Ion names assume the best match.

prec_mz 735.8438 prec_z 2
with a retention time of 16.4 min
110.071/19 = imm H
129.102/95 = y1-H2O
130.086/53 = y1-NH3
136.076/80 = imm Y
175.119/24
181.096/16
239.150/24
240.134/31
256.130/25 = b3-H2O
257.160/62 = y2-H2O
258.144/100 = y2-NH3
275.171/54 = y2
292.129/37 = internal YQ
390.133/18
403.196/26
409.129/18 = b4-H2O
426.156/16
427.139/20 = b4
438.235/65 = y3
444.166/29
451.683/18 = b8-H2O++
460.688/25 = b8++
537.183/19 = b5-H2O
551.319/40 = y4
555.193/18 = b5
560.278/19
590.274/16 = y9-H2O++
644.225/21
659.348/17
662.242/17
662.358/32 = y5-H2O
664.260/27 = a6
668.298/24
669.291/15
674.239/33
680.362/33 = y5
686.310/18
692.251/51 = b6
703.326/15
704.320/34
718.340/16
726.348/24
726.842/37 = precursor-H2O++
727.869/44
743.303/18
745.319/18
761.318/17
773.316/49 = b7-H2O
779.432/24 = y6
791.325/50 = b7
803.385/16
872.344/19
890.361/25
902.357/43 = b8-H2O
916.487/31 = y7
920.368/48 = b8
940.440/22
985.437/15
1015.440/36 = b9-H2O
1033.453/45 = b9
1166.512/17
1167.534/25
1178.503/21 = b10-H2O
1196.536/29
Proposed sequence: SSVEQHVELYQK plus an aluminium ion in place of three protons (+23.958 Da), site not determined, 0.90
From protein: Transforming growth factor beta-1 proprotein (Tgfb1, P04202) | Location: 162-173 | Protein's organism: Mus musculus

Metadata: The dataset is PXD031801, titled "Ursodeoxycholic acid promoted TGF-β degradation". Sample organism: Mus musculus. Conditions of this sample: strain: HEK293T; material: immunoprecipitate from cells. Proteins were subjected to digestion with trypsin. MS2 spectra: HCD, acquired on Orbitrap Fusion Lumos.